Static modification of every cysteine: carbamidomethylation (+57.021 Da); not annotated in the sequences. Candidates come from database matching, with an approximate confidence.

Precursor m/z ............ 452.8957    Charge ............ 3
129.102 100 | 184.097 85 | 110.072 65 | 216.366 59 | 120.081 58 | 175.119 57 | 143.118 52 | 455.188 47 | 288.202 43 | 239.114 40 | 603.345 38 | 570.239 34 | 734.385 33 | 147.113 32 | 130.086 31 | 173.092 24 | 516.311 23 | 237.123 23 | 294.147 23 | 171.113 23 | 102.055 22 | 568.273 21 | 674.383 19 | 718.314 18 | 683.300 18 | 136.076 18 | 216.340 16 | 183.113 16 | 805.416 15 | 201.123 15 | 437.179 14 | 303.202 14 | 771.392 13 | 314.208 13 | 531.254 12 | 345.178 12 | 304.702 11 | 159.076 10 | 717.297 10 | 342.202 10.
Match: HTTDLDASK[Succinyl]IR, 99%
PTMs: succinylation on K9
Chemical formula: C56H93N17O22
Calculated mass: 1355.6681 Da
Precursor mass error: -2.1 ppm
Cleavages seen: 8 of 10
Protein: Creatine kinase U-type, mitochondrial (Ckmt1, P30275)
Protein positions: 141-151
Taxon: Mus musculus
Fragment ions: Imm-H 110.07, y1 175.12, b2 239.11, y2 288.20, b4-H2O 437.18, b4 455.19, y3 516.31, b5 568.27, y4 603.35, y5 674.38, b6 683.30, y6-H2O 771.39

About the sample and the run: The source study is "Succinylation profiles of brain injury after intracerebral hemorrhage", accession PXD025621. This sample is of Mus musculus origin. Sample details: strain: C57BL/6; material: brain tissue; treatment: sham (saline injection); time: 3 days after surgery; extract: succinyllysine-enriched peptides. The digest was prepared with trypsin. Instrument = Q Exactive HF; fragmentation = HCD.